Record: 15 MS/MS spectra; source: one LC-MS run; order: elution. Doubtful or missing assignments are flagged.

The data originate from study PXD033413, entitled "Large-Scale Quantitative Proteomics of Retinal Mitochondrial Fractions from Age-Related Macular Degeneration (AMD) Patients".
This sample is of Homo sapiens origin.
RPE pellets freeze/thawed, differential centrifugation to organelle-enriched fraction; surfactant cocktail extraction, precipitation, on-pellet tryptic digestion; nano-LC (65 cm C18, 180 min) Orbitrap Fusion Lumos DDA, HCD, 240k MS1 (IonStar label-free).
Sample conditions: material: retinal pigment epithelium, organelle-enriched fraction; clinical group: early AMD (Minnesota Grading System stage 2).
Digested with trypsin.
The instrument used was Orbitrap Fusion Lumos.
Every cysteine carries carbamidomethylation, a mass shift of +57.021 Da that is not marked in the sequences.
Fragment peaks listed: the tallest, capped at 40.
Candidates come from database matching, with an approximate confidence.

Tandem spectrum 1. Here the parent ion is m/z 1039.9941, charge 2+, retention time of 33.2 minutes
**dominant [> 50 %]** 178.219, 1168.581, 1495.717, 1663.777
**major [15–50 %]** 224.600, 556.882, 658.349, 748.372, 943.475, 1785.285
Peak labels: 658.349 = y6 | 943.475 = y9 +PTS | 1168.581 = y11 +PQ | 1495.717 = y14 +PET | 748.372 = y14^2+
Peptide: EGAASPAPETPQPTSPETSPK
Conf.: possible, 60%
Lower-ranked matches: none
Precursor neutral mass: 2077.974 Da

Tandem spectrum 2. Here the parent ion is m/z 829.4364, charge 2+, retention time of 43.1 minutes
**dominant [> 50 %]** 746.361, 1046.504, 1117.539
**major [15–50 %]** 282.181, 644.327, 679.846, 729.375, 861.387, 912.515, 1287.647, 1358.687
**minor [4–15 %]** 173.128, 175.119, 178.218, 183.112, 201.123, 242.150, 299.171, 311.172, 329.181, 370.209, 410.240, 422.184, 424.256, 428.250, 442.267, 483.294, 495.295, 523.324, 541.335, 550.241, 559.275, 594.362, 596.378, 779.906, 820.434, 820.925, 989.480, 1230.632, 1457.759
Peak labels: 175.119 = y1 +R | 422.184 = y3 +CS | 550.241 = y4 +Q | 746.361 = y6 +PV | 861.387 = y7 +D | 989.480 = y8 +K | 1046.504 = y9 +G | 1117.539 = y10 +A | 559.275 = y10^2+ | 1230.632 = y11 +L | 1287.647 = y12 +G | 644.327 = y12^2+ | 1358.687 = y13 +A | 679.846 = y13^2+ | 1457.759 = y14 +V | 729.375 = y14^2+ | 779.906 = y15^2+ +T | 201.123 = b2 +VT | 428.250 = b5 +VAG | 541.335 = b6 +L | 912.515 = b10 | 183.112 = b2-H2O | 282.181 = b3-H2O | 410.240 = b5-H2O | 523.324 = b6-H2O | 594.362 = b7-H2O | 173.128 = a2 | 820.434 = p-H2O^2+ | 820.925 = p-NH3^2+ | 242.150 = int. AGL | 299.171 = int. GLAG | 329.181 = int. TVAG
Peptide: VTVAGLAGKDPVQCSR
Conf.: confident, 99%
Lower-ranked matches: none
Explained intensity: 90%
Protein: Parkinson disease protein 7 (PARK7, Q99497)
Precursor neutral mass: 1656.858 Da

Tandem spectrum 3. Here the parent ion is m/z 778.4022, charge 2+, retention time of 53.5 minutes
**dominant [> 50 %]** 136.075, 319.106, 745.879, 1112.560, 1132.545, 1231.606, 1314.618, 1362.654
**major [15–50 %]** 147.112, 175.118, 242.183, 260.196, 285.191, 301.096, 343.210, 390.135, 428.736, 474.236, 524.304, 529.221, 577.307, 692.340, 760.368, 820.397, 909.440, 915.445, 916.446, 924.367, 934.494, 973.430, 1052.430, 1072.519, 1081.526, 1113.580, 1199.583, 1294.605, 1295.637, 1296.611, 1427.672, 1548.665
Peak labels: 147.112 = y1 +K | 260.196 = y2 +L | 524.304 = y4 +TY | 1112.560 = y10 | 1199.583 = y11 +S | 1314.618 = y12 +D | 242.183 = b2 +KL | 1296.611 = b12 | 136.075 = Imm-Y
Peptide: KLDSPGYAAETYLK
Conf.: probable, 90%
Lower-ranked matches: none
Explained intensity: 27%
Protein: Intraflagellar transport protein 122 homolog (IFT122, Q9HBG6)
Precursor neutral mass: 1554.790 Da
Probably co-isolated: KMVDM[Oxidation]LQDSFPAR, 2+, precursor 777.37. Ions: 175.118 = y1 | 343.210 = y3 | 474.236 = b4 | 577.307 = y5 | 820.397 = y7 | 1294.605 = y11

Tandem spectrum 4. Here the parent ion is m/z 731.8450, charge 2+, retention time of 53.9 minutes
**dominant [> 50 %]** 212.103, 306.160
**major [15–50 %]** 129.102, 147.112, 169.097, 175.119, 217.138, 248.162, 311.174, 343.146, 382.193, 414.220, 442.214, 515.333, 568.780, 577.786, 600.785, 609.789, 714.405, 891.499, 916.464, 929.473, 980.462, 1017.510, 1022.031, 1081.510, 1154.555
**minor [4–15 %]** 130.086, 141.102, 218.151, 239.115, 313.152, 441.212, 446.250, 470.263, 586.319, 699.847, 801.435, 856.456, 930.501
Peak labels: 175.119 = y1 +R | 306.160 = y2 +M | 980.462 = y8 | 1081.510 = y9 +T | 609.789 = y10^2+ +H | 382.193 = b3 +IMH | 801.435 = y7-CH4SO | 916.464 = y8-CH4SO | 1017.510 = y9-CH4SO | 577.786 = y10-CH4SO^2+ | 600.785 = y10-H2O^2+ | 217.138 = a2 | 699.847 = p-CH4SO^2+
Peptide: IMHTDAM[Oxidation]IIDMR
Conf.: probable, 90%
Lower-ranked matches: none
Explained intensity: 44%
Protein: Retinol-binding protein 3 (RBP3, P10745)
Precursor neutral mass: 1461.675 Da

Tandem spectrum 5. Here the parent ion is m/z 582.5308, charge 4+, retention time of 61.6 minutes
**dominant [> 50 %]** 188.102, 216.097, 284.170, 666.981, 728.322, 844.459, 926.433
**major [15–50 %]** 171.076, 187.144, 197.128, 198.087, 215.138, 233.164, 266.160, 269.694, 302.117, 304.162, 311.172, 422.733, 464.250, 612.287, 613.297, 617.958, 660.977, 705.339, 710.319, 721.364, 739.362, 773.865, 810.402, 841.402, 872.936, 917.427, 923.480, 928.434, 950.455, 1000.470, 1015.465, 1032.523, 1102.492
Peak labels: 284.170 = y2 +HK | 613.297 = y5 +DVD | 728.322 = y6 +D | 841.402 = y7 +L | 928.434 = y8 +S | 1015.465 = y9 +S | 1102.492 = y10 +S | 705.339 = y13^2+ +VAH | 773.865 = y14^2+ +H | 926.433 = y17^2+ +GTF | 617.958 = y17^3+ | 666.981 = y18^3+ +F | 216.097 = b2 +NT | 266.160 = y2-H2O | 917.427 = y17-H2O^2+ | 198.087 = b2-H2O | 311.172 = b3-H2O | 188.102 = a2 | 187.144 = int. TL-CO | 197.128 = int. TL-H2O | 215.138 = int. TL
Peptide: NTLFGTFHVAHSSSLDDVDHK
Conf.: confident, 99%
Lower-ranked matches: none
Explained intensity: 59%
Protein: Stromal interaction molecule 1 (STIM1, Q13586)
Precursor neutral mass: 2326.094 Da

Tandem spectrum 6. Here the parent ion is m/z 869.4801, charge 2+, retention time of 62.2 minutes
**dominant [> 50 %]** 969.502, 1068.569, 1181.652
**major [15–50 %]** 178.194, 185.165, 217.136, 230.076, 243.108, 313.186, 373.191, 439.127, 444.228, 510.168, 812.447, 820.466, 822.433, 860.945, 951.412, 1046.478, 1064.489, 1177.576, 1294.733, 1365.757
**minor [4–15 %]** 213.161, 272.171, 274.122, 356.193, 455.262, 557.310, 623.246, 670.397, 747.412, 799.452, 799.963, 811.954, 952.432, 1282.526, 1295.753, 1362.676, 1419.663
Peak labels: 272.171 = y2 +PR | 822.433 = y7 | 969.502 = y8 +F | 1068.569 = y9 +V | 1181.652 = y10 +L | 1294.733 = y11 +I | 1365.757 = y12 +A | 747.412 = y13^2+ +Q | 373.191 = b3 +MIQ | 444.228 = b4 +A | 557.310 = b5 +I | 670.397 = b6 +L | 217.136 = a2 | 185.165 = int. LV-CO | 213.161 = int. LV | 313.186 = int. IQA
Peptide: MIQAILVFNNHGKPR
Conf.: confident, 99%
Lower-ranked matches: none
Explained intensity: 54%
Protein: AP-3 complex subunit sigma-2 (AP3S2, P59780)
Precursor neutral mass: 1736.946 Da

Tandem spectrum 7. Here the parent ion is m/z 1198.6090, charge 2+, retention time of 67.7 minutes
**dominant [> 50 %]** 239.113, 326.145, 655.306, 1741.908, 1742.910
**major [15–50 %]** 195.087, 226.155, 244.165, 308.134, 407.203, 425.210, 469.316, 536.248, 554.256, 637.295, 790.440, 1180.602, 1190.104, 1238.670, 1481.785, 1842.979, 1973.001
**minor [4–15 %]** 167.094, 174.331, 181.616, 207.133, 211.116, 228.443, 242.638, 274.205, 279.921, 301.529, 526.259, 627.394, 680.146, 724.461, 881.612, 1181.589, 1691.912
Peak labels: 244.165 = y2 +PK | 469.316 = y4 +PK | 627.394 = y6 +GT | 790.440 = y7 +Y | 1238.670 = y11 | 1481.785 = y14 +GSV | 1741.908 = y16 +PY | 1842.979 = y17 +T | 239.113 = b2 +TH | 326.145 = b3 +S | 425.210 = b4 +V | 554.256 = b5 +E | 655.306 = b6 +T | 226.155 = y2-H2O | 308.134 = b3-H2O | 407.203 = b4-H2O | 536.248 = b5-H2O | 637.295 = b6-H2O | 211.116 = a2 | 526.259 = a5 | 1190.104 = p-NH3^2+ | 1742.910 = y16 isotope
Peptide: THSVETPYGSVTFTVYGTPKPK
Conf.: confident, 99%
Lower-ranked matches: none
Explained intensity: 79%
Protein: Protein NDRG2 (NDRG2, Q9UN36)
Precursor neutral mass: 2395.203 Da

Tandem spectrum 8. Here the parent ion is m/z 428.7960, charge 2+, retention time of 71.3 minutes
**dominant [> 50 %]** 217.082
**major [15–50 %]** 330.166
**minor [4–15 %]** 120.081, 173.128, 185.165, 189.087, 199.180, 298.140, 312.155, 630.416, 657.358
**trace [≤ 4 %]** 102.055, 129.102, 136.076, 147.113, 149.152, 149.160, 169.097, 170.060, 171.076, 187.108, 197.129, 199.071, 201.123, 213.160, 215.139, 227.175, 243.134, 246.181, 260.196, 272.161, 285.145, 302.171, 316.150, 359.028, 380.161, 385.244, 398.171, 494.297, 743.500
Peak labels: 147.113 = y1 +K | 246.181 = y2 +V | 630.416 = y6 | 743.500 = y7 +L | 227.175 = b2 +IL | 385.244 = b4 +SA | 129.102 = y1-H2O | 199.180 = a2
Peptide: ILSALIVK
Conf.: probable, 85%
Lower-ranked matches: none
Explained intensity: 9%
Protein: Mitoguardin 1 (MIGA1, Q8NAN2)
Precursor neutral mass: 855.577 Da

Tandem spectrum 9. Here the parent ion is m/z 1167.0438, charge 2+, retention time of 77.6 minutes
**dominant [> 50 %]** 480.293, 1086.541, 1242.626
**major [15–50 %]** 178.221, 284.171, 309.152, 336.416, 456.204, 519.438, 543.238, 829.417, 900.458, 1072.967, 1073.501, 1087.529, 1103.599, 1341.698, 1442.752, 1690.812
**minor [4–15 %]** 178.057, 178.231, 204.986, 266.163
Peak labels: 284.171 = y2 +HK | 480.293 = y4 +PV | 829.417 = y7 +AYD | 900.458 = y8 +A | 1086.541 = y9 +W | 1242.626 = y11 +GV | 1341.698 = y12 +V | 1442.752 = y13 +T | 266.163 = y2-H2O | 543.238 = int. PTQES
Peptide: TSPTQESCTVGVWAAYDPVHK
Conf.: probable, 90%
Lower-ranked matches: none
Explained intensity: 57%
Protein: Zinc finger FYVE domain-containing protein 1 (ZFYVE1, Q9HBF4)
Precursor neutral mass: 2332.073 Da

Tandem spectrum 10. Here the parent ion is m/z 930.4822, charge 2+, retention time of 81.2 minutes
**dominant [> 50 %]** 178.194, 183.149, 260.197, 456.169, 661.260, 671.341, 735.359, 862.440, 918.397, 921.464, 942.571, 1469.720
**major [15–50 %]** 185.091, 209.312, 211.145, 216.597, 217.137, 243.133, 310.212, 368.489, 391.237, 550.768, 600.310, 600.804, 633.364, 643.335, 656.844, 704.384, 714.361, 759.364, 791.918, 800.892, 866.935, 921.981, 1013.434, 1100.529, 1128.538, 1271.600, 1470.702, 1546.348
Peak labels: 260.197 = y2 +LK | 391.237 = y3 +M | 633.364 = y5 +LE | 942.571 = y8 +PLV | 661.260 = b5 | 918.397 = b7 +EK | 1128.538 = b9 +PL | 1469.720 = b12 +VLE | 735.359 = b12^2+ | 800.892 = b13^2+ +M | 791.918 = y13-NH3^2+ | 921.464 = p-H2O^2+ | 921.981 = p-NH3^2+ | 310.212 = int. PLV
Peptide: EMREDEKPLVLEMLK
Conf.: probable, 90%
Lower-ranked matches: none
Explained intensity: 41%
Protein: Probable N-acetyltransferase 14 (NAT14, Q8WUY8)
Precursor neutral mass: 1858.950 Da

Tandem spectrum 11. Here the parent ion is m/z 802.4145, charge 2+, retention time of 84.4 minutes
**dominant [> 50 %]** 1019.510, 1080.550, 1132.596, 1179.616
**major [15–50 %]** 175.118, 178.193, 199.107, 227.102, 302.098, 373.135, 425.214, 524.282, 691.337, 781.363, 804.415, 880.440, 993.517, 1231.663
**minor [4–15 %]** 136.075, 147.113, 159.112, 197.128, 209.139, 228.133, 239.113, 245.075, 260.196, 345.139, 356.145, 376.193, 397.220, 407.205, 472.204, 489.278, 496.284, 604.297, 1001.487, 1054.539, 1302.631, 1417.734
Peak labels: 175.118 = y1 +R | 781.363 = y6 | 880.440 = y7 +V | 993.517 = y8 +L | 1080.550 = y9 +S | 1179.616 = y10 +V | 1417.734 = y12 +TH | 425.214 = b4 | 524.282 = b5 +V | 407.205 = b4-H2O | 159.112 = a2 | 397.220 = a4 | 496.284 = a5
Peptide: SVTHVSLVALCFDR
Conf.: confident, 99%
Lower-ranked matches: none
Explained intensity: 41%
Protein: Bridge-like lipid transfer protein family member 1 (BLTP1, Q2LD37)
Precursor neutral mass: 1602.814 Da
Probably co-isolated: DEGAVISQISDISNR, 2+, precursor 802.40. Ions: 245.075 = b2 | 302.098 = b3 | 373.135 = b4 | 376.193 = y3 | 472.204 = b5 | 489.278 = y4 | 691.337 = y6 | 804.415 = y7 | 1019.510 = y9 | 1132.596 = y10 | 1231.663 = y11

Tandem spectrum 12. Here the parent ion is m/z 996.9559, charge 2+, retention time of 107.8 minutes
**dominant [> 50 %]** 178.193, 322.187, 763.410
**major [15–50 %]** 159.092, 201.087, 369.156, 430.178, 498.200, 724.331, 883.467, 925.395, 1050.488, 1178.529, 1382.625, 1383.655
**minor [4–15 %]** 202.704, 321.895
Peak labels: 322.187 = y2 +FR | 763.410 = y6 | 1050.488 = y9 +GDD | 1178.529 = y10 +Q | 1382.625 = y12 +GF | 369.156 = b3 +[Gln->pyro-Glu]-QWA | 498.200 = b4 +E | 201.087 = int. AE | 159.092 = Imm-W
Peptide: [Gln->pyro-Glu]-QWAEIGFQGDDPKTDFR
Conf.: probable, 90%
Lower-ranked matches: none
Explained intensity: 67%
Protein: ELMO domain-containing protein 2 (ELMOD2, Q8IZ81)
Precursor neutral mass: 1991.897 Da

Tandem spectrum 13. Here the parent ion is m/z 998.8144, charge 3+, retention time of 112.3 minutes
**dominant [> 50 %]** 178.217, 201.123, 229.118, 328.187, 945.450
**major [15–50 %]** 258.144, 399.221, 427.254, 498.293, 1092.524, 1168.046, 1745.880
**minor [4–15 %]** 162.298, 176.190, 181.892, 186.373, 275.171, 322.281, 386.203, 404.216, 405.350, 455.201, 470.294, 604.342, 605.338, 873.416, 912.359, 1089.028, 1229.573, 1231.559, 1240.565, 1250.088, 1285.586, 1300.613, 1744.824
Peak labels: 275.171 = y2 +QK | 404.216 = y3 +E | 604.342 = y5 +TV | 945.450 = y8 +PED | 1092.524 = y9 +F | 1229.573 = y10 +H | 1300.613 = y11 +A | 1744.824 = y15 | 229.118 = b2 +DL | 328.187 = b3 +V | 427.254 = b4 +V | 498.293 = b5 +A | 258.144 = y2-NH3 | 386.203 = y3-H2O | 1240.565 = y22-NH3^2+ | 201.123 = a2 | 470.294 = a5
Peptide: DLVVAYGTTENSPVTFAHFPEDTVEQK
Conf.: probable, 90%
Lower-ranked matches: none
Explained intensity: 65%
Protein: Medium-chain acyl-CoA ligase ACSF2, mitochondrial (ACSF2, Q96CM8)
Precursor neutral mass: 2993.421 Da

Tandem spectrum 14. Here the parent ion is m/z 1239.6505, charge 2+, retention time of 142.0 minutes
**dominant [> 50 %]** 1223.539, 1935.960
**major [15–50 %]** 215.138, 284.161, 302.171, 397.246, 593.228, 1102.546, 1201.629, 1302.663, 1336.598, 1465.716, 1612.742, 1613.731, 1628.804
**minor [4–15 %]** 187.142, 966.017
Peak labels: 593.228 = y4 | 1223.539 = y10 | 1336.598 = y11 +I | 1612.742 = y13 +FE | 1935.960 = y16 +PLL | 215.138 = b2 +TL | 302.171 = b3 +S | 284.161 = b3-H2O | 397.246 = b4-H2O | 187.142 = a2
Peptide: TLSLKPLLFEIPGFLTDEECR
Conf.: probable, 90%
Lower-ranked matches: none
Explained intensity: 65%
Protein: Transmembrane prolyl 4-hydroxylase (P4HTM, Q9NXG6)
Precursor neutral mass: 2477.286 Da

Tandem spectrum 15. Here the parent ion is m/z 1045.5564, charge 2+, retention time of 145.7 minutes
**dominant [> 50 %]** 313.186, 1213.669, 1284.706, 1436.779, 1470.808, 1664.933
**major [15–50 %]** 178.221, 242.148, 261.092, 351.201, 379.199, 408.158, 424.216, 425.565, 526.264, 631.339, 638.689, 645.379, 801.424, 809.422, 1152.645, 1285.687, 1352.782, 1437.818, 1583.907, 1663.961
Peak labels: 631.339 = y5 | 801.424 = y7 +GL | 1213.669 = y11 | 1284.706 = y12 +A | 1470.808 = y14 +SV | 1583.907 = y15 +L | 261.092 = b2 +ME | 408.158 = b3 +F | 1664.933 = y16-H2O
Peptide: MEFVLSVAGEIIGLGNVWR
Conf.: probable, 90%
Lower-ranked matches: none
Explained intensity: 42%
Precursor neutral mass: 2089.098 Da